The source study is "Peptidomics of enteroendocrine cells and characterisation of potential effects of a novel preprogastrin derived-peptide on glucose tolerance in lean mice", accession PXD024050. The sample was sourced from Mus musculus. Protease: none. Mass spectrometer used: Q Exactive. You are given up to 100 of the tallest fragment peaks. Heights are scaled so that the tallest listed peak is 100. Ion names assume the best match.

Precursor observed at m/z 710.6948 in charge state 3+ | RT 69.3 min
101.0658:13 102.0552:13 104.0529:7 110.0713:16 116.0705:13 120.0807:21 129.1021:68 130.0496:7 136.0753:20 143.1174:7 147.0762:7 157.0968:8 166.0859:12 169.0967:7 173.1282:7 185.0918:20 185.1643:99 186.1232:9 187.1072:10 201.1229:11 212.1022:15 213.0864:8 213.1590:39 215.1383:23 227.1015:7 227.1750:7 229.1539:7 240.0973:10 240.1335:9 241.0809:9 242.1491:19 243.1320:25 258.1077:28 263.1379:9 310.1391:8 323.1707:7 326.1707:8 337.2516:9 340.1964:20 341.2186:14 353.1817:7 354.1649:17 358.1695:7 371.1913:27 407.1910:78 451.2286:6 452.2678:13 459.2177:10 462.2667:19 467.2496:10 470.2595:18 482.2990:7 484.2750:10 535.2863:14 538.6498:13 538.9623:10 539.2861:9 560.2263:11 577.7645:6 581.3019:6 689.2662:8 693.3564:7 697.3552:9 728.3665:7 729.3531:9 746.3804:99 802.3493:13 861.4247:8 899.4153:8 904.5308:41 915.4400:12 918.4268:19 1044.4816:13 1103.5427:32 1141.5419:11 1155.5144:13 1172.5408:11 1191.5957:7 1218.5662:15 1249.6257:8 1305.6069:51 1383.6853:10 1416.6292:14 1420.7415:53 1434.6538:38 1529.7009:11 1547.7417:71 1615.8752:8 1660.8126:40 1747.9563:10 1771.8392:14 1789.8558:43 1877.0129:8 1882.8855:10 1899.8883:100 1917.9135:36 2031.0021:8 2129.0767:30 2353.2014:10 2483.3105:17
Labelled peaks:
102.0552  imm. E
120.0807  imm. F
157.0968  internal PS-CO
166.0859  y1
185.0918  internal PS
185.1643  a2
186.1232  internal GK
212.1022  internal PN
213.0864  internal DP
213.1590  b2
215.1383  internal EI-CO
227.1750  internal IL
240.0973  internal QE-H2O
242.1491  internal LQ
243.1320  internal EI
258.1077  internal QE
310.1391  y3
340.1964  internal PNK
341.2186  b3
353.1817  internal LQE-H2O
358.1695  internal DGKG
371.1913  internal LQE
407.1910  y4
470.2595  b4
484.2750  internal LQEI
535.2863  y5
581.3019  internal PNKPSG
728.3665  y7-H2O
729.3531  y7-NH3
746.3804  y7
918.4268  y9
1103.5427  y11
1218.5662  y12
1305.6069  y13
1416.6292  y14-H2O
1434.6538  y14
1547.7417  y15
1660.8126  y16
1771.8392  y17-H2O
1789.8558  y17
1899.8883  y18-H2O
1917.9135  y18
2031.0021  y19
Rank 1: VLQEILESDGKGDPNKPSGF (99%)
Modifications: none; Bonds covered: 15 of 19; Protein match: PDZ and LIM domain protein 1 (Pdlim1, O70400); Position in protein: 216-235; Residues whose order the peaks leave open: G10-K11, G12-D13, P14-N15, S18-G19